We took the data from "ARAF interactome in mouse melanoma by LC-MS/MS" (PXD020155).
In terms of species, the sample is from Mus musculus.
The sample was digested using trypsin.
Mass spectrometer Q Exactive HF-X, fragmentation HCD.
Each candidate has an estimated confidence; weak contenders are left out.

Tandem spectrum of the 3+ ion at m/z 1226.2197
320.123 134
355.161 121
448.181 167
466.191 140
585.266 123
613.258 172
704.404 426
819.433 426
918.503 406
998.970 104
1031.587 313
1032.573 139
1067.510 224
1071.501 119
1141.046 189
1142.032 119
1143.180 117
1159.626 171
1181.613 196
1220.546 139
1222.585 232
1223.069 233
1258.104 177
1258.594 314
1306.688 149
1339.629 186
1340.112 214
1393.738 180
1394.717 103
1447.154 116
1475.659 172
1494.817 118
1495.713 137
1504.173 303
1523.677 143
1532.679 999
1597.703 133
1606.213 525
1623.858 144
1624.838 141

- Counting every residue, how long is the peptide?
  32 residues in total.

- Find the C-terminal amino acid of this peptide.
  Lysine [K].

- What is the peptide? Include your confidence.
  YSSQFGGGSQYAYFHEEDETSFQLVDTARTQK
How sure: near certain, 99%

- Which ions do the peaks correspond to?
  y27++ 1532.679 | y28++ 1606.213 | y6+ 704.404 | y7+ 819.433 | y8+ 918.503 | y9+ 1031.587 | y26++ 1504.173 | y20++ 1222.585 | y18++ 1067.510 | y19++ 1141.046 | y22++ 1339.629 | y12+ 1393.738 | y21++ 1258.104 | y25++ 1475.659 | b5+ 613.258 | y10+ 1159.626 | b4-H2O+ 448.181 | y11+ 1306.688 | y14+ 1623.858 | y27-H2O++ 1523.677 | b4+ 466.191 | prec-NH3+++ 1220.546 | b3-H2O+ 320.123 | y28-NH3++ 1597.703 | a5+ 585.266 | y13+ 1494.817 | y24++ 1447.154 | y17++ 998.970